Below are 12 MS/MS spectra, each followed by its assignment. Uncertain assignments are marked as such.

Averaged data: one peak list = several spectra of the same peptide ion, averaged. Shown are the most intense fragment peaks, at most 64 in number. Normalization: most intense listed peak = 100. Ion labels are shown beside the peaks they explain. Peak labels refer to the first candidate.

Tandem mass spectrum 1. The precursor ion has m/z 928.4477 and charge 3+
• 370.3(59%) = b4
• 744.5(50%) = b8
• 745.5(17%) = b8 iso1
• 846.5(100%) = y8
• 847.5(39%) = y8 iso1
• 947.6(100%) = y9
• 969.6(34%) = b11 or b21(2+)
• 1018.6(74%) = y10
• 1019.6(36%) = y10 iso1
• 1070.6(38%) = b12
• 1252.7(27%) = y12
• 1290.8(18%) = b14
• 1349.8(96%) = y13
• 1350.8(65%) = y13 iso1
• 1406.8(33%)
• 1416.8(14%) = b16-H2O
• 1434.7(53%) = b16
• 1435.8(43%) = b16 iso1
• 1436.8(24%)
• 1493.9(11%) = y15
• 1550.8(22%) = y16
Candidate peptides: {"RGGVPYGGPGATYGGSPSFATGGGQQPFR": "high, 90%"}
Molecular formula: C123H179N37O38

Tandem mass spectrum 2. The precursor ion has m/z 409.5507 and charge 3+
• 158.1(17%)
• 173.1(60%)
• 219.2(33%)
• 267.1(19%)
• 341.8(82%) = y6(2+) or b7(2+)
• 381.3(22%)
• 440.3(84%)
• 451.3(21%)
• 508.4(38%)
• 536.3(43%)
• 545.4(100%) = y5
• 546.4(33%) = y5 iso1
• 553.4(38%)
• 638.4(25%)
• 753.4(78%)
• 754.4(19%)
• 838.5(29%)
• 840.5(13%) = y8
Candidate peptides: {"TIDGGTHIDGLK": "high, 90%"}
Molecular formula: C52H87N15O19

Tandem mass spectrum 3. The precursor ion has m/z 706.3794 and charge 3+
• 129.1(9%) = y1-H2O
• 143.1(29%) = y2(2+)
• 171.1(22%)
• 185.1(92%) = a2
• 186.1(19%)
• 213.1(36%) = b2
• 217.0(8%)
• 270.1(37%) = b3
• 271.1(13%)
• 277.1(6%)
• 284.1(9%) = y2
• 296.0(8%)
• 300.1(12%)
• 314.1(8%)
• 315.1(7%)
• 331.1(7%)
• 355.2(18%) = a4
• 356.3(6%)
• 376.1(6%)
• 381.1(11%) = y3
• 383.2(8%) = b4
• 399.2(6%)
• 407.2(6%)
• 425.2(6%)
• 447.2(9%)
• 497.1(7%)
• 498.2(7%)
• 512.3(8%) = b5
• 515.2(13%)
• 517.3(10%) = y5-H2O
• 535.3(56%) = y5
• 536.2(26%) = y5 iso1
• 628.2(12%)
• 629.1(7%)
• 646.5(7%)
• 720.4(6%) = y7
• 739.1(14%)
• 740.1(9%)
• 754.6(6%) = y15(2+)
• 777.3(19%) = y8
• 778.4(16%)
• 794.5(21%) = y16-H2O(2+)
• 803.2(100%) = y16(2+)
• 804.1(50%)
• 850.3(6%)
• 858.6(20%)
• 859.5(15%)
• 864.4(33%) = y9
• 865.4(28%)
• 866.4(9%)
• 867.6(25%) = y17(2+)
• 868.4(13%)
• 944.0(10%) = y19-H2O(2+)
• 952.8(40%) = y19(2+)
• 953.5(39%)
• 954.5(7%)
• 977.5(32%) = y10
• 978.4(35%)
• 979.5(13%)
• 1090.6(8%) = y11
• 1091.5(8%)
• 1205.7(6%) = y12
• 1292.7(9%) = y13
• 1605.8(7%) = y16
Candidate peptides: {"VIGIEPSESN[Deamidated]ILSGGKPGPHK": "very high, 99%"}
Molecular formula: C93H153N25O31

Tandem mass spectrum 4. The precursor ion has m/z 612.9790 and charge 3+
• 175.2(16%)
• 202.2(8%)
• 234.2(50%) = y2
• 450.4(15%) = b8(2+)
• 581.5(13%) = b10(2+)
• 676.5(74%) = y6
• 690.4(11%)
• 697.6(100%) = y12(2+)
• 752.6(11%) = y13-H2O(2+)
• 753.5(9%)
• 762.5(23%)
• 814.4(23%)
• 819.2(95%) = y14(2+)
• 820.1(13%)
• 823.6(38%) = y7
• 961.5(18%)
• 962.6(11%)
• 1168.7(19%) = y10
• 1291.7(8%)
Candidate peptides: {"SLDKPKDDDFSLELSK": "high, 90%"}
Molecular formula: C80H129N19O30

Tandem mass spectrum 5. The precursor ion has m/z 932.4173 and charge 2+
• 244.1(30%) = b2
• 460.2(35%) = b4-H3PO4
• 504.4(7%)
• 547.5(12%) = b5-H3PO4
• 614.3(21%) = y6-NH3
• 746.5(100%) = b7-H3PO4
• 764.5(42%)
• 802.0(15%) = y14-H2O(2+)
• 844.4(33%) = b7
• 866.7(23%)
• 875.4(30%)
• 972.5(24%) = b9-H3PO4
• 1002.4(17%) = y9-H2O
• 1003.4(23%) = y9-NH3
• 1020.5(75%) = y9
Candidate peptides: {"RSS[Phospho]FSAKPEYPENGSK": "very low, 35%", "RSSFS[Phospho]AKPEYPENGSK": "very low, 30%", "RS[Phospho]SFSAKPEYPENGSK": "very low, 25%"}

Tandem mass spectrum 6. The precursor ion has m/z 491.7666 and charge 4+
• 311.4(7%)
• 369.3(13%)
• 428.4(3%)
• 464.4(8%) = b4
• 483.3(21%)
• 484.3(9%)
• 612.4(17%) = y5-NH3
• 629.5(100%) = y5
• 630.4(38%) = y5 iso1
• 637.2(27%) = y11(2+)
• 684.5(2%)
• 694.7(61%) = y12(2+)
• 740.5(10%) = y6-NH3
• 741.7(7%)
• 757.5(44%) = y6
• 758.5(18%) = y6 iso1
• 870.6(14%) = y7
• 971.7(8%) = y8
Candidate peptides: {"RPLPLDADDTIKPEQQK": "high, 90%"}
Molecular formula: C85H142N24O29

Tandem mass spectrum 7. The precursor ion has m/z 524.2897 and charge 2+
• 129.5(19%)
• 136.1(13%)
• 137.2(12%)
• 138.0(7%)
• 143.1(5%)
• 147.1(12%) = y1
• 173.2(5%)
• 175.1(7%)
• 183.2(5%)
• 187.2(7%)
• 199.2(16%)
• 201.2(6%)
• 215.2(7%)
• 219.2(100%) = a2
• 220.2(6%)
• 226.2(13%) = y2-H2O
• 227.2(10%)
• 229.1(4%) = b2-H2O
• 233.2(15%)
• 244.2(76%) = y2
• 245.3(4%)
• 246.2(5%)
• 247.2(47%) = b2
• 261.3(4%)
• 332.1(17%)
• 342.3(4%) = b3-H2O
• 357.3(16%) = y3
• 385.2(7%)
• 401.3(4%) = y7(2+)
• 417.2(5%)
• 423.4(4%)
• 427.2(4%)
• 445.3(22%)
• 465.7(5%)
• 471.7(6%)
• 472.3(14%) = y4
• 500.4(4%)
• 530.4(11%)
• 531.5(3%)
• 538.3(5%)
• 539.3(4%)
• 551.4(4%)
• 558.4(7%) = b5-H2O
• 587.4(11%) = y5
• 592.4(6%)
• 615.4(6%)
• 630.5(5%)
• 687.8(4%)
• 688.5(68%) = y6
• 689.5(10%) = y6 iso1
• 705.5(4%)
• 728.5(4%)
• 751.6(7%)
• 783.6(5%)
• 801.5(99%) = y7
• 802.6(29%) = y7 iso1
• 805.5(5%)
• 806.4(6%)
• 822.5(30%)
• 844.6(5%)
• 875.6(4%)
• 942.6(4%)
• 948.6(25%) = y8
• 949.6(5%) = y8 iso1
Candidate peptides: {"VFITDDLPK": "very high, 99%"}
Molecular formula: C49H78N10O15

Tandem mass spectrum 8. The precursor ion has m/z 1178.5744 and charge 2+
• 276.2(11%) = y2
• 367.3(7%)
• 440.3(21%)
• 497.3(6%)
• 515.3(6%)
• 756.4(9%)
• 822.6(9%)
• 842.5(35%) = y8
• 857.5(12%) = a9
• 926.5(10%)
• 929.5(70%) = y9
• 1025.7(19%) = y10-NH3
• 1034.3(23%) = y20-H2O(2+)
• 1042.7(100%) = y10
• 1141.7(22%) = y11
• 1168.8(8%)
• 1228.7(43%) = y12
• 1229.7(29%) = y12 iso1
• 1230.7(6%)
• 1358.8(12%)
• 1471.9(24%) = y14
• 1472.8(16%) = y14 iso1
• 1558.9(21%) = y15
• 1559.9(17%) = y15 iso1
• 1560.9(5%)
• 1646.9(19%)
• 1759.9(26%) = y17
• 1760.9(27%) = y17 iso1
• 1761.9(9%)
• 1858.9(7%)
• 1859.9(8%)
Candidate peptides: {"SAIPEVNSSNESVLSSGAFGFTR": "high, 90%"}
Molecular formula: C101H158N28O37

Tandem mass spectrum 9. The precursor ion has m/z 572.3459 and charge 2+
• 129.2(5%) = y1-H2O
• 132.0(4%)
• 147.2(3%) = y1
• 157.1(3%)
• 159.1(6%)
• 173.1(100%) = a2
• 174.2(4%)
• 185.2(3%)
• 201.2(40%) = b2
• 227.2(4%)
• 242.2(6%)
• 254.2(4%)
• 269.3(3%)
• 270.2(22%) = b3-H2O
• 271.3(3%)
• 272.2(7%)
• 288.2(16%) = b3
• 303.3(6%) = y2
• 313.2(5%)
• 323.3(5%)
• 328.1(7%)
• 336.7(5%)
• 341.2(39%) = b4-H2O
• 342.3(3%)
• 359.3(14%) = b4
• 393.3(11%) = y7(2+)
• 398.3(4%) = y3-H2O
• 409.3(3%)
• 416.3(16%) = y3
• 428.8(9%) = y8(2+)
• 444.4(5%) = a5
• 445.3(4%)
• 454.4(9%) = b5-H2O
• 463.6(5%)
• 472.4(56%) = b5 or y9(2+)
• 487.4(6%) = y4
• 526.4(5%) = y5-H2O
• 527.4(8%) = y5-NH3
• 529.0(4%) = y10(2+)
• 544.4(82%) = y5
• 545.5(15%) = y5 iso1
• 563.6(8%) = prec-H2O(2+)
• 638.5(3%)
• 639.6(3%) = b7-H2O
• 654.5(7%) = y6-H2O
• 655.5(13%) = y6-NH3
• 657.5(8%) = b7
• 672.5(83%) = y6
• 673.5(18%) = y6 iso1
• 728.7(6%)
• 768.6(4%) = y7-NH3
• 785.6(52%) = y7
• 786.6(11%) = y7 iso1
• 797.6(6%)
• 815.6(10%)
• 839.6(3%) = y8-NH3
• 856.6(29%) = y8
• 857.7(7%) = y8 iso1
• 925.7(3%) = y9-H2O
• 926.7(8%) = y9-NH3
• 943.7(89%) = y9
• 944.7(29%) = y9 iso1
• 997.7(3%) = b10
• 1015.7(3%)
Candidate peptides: {"SLSALQGALRK": "very high, 99%"}
Molecular formula: C49H90N16O15

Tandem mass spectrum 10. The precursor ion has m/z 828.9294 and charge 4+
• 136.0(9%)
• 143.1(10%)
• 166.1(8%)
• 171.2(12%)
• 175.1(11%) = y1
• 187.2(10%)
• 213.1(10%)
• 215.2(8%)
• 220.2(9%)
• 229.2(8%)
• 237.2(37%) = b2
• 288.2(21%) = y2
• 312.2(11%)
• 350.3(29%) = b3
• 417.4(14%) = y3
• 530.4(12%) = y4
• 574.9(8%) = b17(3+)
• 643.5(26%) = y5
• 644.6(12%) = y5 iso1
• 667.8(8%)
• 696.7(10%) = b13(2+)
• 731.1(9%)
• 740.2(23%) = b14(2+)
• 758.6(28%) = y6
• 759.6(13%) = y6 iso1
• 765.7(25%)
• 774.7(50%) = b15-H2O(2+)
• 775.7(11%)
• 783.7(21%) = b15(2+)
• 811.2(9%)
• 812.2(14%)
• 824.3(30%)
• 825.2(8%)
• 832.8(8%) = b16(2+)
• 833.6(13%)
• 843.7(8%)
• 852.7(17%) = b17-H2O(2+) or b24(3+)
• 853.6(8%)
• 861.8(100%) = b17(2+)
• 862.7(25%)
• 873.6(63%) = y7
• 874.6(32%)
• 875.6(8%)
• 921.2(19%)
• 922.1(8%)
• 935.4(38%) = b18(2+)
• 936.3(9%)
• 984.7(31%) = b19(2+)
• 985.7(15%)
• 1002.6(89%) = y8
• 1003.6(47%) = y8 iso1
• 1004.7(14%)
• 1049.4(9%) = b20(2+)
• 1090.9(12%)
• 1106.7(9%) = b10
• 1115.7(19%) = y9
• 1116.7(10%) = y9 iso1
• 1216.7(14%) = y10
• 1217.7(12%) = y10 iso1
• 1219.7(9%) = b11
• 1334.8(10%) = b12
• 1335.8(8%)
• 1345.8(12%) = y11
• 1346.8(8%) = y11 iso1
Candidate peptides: {"VHILTDGRDVLDGSSVGFVETLEN[Deamidated]DLLELR": "very high, 99%"}
Molecular formula: C144H234N38O51

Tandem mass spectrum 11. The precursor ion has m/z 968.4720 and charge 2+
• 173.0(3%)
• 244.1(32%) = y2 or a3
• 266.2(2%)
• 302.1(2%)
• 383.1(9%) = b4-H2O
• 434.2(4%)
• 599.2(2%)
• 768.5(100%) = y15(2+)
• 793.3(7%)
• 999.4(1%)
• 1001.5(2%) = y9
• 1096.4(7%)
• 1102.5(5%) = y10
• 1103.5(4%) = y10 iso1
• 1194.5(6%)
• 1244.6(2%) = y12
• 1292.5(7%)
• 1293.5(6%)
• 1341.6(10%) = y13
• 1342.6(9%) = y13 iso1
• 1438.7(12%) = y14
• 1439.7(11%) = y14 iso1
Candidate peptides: {"VATEPPPAATEEPGMDVPK": "high, 90%"}
Molecular formula: C84H134N20O30S

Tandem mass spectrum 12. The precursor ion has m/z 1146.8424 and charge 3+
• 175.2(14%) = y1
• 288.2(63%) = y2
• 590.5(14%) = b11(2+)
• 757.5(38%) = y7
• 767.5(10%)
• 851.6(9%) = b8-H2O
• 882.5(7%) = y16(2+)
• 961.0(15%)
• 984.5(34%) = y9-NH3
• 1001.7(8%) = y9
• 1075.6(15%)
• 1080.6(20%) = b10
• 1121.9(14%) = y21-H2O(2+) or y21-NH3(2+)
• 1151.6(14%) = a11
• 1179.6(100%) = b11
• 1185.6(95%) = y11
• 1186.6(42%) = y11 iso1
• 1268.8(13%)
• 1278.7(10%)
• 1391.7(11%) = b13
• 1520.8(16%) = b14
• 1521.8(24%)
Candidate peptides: {"SETLAHETNPVPDEPGSDTEM[Oxidation]PSEDSPAVDIR": "high, 90%"}
Molecular formula: C141H220N38O60S

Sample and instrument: Sample origin: Zea mays. The fragmentation method was HCD. Low-resolution MS/MS; allow 0.5 m/z on fragment masses.